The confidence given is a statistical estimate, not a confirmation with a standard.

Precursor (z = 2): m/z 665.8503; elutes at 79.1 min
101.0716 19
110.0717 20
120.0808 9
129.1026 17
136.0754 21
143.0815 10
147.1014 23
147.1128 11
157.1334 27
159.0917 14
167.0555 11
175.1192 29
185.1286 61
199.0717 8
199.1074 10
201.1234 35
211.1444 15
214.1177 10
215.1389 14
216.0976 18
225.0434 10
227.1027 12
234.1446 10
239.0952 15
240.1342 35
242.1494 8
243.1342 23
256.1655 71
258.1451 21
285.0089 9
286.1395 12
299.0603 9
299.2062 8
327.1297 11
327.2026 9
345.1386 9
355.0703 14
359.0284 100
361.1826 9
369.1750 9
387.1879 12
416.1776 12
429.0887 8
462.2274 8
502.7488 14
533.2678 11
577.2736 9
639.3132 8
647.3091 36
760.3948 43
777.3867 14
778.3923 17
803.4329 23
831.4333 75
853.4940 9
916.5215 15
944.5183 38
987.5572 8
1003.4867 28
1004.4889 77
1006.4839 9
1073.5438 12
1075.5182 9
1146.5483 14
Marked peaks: y1 (175.1192), b3-H2O (240.1342), b3 (258.1451), y3 (361.1826), b4-H2O (369.1750), b4 (387.1879), y4 (462.2274), y5 (533.2678), y6 (647.3091), y7 (760.3948), y8 (831.4333), y9 (944.5183)
Interpretation: GSLELAINATGER (prob. 99%)
Modifications: none
Formula: C55H95N17O21
Calculated monoisotopic mass: 1329.6888 Da
Backbone bonds with an ion: 9 of 12
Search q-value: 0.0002
Measured neutral mass: 1329.686 Da
Probable second peptide in the scan: DTQALSTLANAAR, 2+, precursor 666.35. Ions: b3 (345.1386), b4 (416.1776), y8 (803.4329), y9 (916.5215), y10 (987.5572)

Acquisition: Sample organism: Chlamydomonas reinhardtii. The sample: strain: 21gr (CC-1690, mt+); genotype: wild type; material: cilia. Enzyme: trypsin. Fragmentation was carried out by HCD, with Q Exactive HF as the instrument.